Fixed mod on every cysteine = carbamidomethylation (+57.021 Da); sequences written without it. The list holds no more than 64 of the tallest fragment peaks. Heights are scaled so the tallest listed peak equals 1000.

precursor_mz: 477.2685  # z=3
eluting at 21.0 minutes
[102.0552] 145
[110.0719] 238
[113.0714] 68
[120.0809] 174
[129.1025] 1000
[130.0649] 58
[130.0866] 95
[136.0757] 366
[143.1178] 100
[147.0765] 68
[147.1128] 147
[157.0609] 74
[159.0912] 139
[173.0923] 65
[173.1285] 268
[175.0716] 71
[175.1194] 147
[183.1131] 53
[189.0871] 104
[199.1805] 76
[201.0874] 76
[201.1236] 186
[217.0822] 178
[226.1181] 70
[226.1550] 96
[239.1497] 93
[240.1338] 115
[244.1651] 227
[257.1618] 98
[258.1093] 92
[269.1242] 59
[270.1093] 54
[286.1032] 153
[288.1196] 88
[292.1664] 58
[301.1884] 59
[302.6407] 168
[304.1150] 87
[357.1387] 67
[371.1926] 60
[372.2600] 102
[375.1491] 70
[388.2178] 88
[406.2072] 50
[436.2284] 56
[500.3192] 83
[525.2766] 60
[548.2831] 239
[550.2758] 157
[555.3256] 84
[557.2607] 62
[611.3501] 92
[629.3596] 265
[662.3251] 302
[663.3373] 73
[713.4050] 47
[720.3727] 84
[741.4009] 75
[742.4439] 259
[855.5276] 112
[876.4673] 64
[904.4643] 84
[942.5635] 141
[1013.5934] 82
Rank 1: ISSEASLIEQKPK, 99%
Modifications: none; Monoisotopic mass: 1428.7824 Da; Bonds covered: 10 of 12; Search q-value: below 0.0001; Source protein: Expressed protein (EmuJ_000235800, A0A087W1M0); Position in protein: 138-150
Peak assignments: 147.1128 = y1; 244.1651 = y2; 372.2600 = y3; 500.3192 = y4; 629.3596 = y5; 742.4439 = y6; 855.5276 = y7; 942.5635 = y8; 1013.5934 = y9; 201.1236 = b2; 129.1025 = y1-H2O; 130.0866 = y1-NH3; 226.1550 = y2-H2O; 611.3501 = y5-H2O; 183.1131 = b2-H2O; 557.2607 = b6-H2O; 173.1285 = a2; 270.1093 = internal-SEA-H2O; 286.1032 = internal-SSE-H2O; 288.1196 = internal-SEA; 304.1150 = internal-SSE; 371.1926 = internal-IEQ; 375.1491 = internal-SSEA; 102.0552 = imm. E

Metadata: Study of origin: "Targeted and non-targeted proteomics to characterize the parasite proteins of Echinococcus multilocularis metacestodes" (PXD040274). Derived from Echinococcus multilocularis. Conditions of this sample: material: metacestode vesicle tissue; method: nanoLC C18, Q Exactive, data-dependent label-free. The peptides come from proteins digested with trypsin. Fragmentation | HCD.